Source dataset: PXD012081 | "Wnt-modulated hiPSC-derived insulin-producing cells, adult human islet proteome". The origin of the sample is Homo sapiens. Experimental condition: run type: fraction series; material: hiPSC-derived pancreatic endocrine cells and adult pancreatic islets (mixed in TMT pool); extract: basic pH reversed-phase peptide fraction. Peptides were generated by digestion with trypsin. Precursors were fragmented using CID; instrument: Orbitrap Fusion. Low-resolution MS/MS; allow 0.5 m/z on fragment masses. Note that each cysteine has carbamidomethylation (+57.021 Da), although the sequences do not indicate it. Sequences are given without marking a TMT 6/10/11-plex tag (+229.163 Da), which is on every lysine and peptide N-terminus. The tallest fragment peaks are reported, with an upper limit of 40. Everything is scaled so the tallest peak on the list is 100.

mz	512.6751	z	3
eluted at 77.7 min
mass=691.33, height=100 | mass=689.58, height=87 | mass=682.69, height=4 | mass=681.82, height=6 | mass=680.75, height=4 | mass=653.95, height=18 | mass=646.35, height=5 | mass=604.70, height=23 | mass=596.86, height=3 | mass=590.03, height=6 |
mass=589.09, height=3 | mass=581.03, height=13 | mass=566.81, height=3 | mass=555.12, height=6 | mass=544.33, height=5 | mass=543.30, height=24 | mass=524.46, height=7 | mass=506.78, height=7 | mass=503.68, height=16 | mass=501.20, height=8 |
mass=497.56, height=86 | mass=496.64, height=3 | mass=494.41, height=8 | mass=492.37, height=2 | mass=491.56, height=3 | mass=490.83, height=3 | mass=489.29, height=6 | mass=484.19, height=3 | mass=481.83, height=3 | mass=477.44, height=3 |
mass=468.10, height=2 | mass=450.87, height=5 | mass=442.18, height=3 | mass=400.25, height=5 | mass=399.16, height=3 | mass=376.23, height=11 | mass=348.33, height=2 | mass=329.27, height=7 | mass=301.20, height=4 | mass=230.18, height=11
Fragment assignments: 301.20 is a1; 329.27 is b1; 376.23 is y1; 400.25 is a2; 450.87 is b4++; 489.29 is y2; 497.56 is y4++; 524.46 is b5++; 543.30 is b3; 544.33 is b3 iso1; 581.03 is b6++; 604.70 is y6++
Candidate: VVDKFIK - 99%
Mods: only the fixed ones
Formula: C65[13C]12H129N12[15N]3O16
Theoretical neutral mass: 1535.0055 Da
Precursor error: -1.3 ppm
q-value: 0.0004
Observed mass: 1535.003 Da